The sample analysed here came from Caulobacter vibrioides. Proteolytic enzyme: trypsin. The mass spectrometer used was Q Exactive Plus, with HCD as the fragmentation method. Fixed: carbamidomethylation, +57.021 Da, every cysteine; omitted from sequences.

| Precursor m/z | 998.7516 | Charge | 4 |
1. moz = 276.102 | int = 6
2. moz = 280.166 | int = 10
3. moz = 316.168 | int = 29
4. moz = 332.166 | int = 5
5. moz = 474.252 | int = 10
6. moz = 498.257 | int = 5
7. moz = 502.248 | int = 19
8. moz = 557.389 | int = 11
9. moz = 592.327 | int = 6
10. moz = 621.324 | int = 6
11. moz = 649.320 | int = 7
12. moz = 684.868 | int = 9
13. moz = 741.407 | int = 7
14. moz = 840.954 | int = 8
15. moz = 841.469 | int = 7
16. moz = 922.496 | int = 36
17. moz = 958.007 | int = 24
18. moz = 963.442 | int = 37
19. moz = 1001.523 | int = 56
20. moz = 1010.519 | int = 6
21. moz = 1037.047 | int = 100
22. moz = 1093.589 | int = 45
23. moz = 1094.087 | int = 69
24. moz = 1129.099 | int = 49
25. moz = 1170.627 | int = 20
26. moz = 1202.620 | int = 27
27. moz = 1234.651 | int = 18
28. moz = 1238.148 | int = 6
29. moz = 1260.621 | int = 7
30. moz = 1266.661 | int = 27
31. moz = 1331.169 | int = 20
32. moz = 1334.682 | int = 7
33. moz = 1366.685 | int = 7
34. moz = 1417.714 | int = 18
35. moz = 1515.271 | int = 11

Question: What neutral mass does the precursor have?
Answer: Computed: 3990.977 Da. Method: (m/z − 1.00728) × 4.

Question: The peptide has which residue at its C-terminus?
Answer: R = arginine.

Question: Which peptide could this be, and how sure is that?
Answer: {"MIAWFGGAEPVTAEGAM[+15.9949]ALASAYQAIGQNPQATDLIRR": "99%"}

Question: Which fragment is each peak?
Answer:
- 276.102: GAM[+15.9949] internal
- 316.168: b3
- 332.166: M[+15.9949]AL internal
- 474.252: a4
- 498.257: PVTAE internal
- 502.248: b4
- 557.389: y4
- 592.327: y10(2+)
- 621.324: a5
- 649.320: b5
- 684.868: y12(2+)
- 741.407: y13(2+)
- 840.954: y15(2+)
- 922.496: y16(2+)
- 958.007: y17(2+)
- 963.442: b9
- 1001.523: y18(2+)
- 1010.519: y29(3+)
- 1037.047: y19(2+)
- 1093.589: y20(2+)
- 1094.087: y20(2+) isotope
- 1129.099: y21(2+)
- 1170.627: y22-64(2+)
- 1202.620: y22(2+)
- 1234.651: y24-64(2+)
- 1238.148: y23(2+)
- 1260.621: b12
- 1266.661: y24(2+)
- 1331.169: y25(2+)
- 1334.682: y26-64(2+)
- 1366.685: y26(2+)
- 1515.271: y29(2+)

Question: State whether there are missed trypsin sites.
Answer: 1, located after R37.